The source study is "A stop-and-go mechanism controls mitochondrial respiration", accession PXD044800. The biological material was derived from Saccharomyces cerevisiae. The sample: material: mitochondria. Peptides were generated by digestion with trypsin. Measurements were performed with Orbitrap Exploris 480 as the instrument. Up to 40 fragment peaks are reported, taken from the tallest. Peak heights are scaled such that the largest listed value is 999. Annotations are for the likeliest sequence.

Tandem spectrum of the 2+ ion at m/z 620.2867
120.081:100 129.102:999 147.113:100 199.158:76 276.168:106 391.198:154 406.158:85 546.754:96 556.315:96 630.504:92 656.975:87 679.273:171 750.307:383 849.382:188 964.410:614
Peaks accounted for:
mz,ion
147.113,y1 +K
679.273,y6
750.307,y7 +A
849.382,y8 +V
964.410,y9 +D
546.754,y10++ +K
276.168,b2 +FK
391.198,b3 +D
129.102,y1-H2O
120.081,immonium F
Suggested sequence: FKDVAGC[+57.0215]DEAK [0.99]
Mods: carbamidomethylation on C7
Elemental formula: C52H82N14O19S
Precursor error: -1.0 ppm
Matched intensity: 87%
Bond coverage: 6 of 10
From protein: Mitochondrial inner membrane m-AAA protease component YTA12 (YTA12, P40341)
Taxon: Saccharomyces cerevisiae
Precursor neutral mass: 1238.559 Da
Residues whose order the peaks leave open: G6-A10